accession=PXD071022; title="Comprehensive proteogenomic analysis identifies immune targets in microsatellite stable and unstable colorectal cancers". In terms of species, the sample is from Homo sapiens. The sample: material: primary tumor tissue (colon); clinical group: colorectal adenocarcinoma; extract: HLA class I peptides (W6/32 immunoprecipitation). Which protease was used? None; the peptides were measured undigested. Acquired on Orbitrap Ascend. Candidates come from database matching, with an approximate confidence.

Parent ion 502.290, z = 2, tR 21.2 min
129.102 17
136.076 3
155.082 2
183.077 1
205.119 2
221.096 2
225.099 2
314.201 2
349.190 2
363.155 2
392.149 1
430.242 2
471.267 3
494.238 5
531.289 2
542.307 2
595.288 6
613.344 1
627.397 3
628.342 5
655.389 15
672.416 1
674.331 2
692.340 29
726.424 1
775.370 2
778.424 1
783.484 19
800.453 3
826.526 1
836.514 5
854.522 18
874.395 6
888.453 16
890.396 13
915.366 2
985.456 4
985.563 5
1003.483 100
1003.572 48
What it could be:
- RKADALKAM: 99%
Formula: C42H78N14O12S
Theoretical neutral mass: 1002.5644 Da
Matched intensity: 33%
Protein match: THO complex subunit 4 (ALYREF, Q86V81)
Protein positions: 155-163
Organism: Homo sapiens
Stretches of unproven order: R1-D4
Fragment annotation:
y2: 221.096
y3: 349.190
b4: 471.267
b5: 542.307
a6: 627.397
b6: 655.389
b7: 783.484
a8: 826.526
b8-H2O: 836.514
b8: 854.522
precursor: 1003.572